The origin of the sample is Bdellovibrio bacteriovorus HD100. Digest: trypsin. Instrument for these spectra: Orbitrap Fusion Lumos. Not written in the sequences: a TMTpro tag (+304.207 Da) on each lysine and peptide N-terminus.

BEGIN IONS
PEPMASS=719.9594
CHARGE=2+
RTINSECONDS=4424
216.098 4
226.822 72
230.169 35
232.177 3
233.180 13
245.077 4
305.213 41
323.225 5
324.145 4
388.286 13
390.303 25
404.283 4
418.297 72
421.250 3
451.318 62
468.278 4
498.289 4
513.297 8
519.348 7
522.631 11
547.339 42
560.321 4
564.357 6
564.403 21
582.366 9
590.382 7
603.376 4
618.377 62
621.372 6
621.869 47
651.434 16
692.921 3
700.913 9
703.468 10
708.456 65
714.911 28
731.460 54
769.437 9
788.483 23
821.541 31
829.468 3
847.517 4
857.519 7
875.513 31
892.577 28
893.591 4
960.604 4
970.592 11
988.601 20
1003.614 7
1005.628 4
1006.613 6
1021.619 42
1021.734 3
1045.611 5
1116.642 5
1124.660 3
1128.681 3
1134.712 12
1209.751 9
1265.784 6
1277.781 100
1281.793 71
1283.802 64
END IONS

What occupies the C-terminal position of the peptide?
K, that is, lysine.

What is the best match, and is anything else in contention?
IEALGSLK (0.99)

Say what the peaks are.
ion	m/z
y1	451.318
y2	564.403
y3	651.434
y4	708.456
y5	821.541
y6	892.577
y7	1021.619
b1	418.297
b2	547.339
b3	618.377
b4	731.460
b5	788.483
b6	875.513
b7	988.601
y7-H2O	1003.614
b7-H2O	970.592
a1	390.303
a2	519.348
a3	590.382
a4	703.468
a6	847.517
a7	960.604
intact tag	305.213

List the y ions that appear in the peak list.
y1, y2, y3, y4, y5, y6 and y7.

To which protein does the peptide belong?
DNA 3'-5' helicase (Bd3139, Q6MIL6), residues 984 to 991.

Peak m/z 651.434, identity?
m/z 651.434 represents y3, namely the last 3 residues (SLK), charge 1+.